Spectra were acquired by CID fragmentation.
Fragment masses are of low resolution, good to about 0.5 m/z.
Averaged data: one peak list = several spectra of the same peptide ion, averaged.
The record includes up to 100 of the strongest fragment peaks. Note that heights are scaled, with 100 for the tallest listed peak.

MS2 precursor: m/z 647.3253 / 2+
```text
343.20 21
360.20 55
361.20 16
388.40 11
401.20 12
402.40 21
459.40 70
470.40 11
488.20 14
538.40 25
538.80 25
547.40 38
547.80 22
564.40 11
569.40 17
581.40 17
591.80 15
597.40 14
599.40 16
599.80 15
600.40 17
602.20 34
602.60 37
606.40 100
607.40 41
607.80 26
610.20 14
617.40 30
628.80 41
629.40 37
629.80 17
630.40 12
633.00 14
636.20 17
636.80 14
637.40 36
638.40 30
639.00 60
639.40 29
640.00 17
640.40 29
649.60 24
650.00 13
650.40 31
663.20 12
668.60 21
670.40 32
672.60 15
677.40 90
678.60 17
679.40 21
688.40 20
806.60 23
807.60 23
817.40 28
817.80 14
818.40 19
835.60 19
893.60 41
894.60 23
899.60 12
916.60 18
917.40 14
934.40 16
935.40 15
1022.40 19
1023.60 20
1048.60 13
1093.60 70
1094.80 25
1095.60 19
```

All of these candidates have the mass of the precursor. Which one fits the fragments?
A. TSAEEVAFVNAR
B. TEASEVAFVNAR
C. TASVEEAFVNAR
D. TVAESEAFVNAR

Answer: D
Looking at matched b and y ions, we get 10 for A, 10 for B, 12 for C and 16 for D.

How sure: 0.99
Peaks accounted for: y3 360.20 | y4 459.40 | y5 606.40 | y6 677.40 | y7 806.60 | y8 893.60 | y9 1022.40 | y10 1093.60 | y10++ 547.40 | b4 401.20 | b5 488.20 | b6 617.40 | b7 688.40 | b8 835.60 | b9 934.40 | b10 1048.60 | y3-NH3 343.20 | b5-H2O 470.40 | b6-H2O 599.40 | b7-H2O 670.40 | b8-H2O 817.40 | b9-H2O 916.60 | y3 isotope 361.20 | y5 isotope 607.40 | y6 isotope 678.60 | y8 isotope 894.60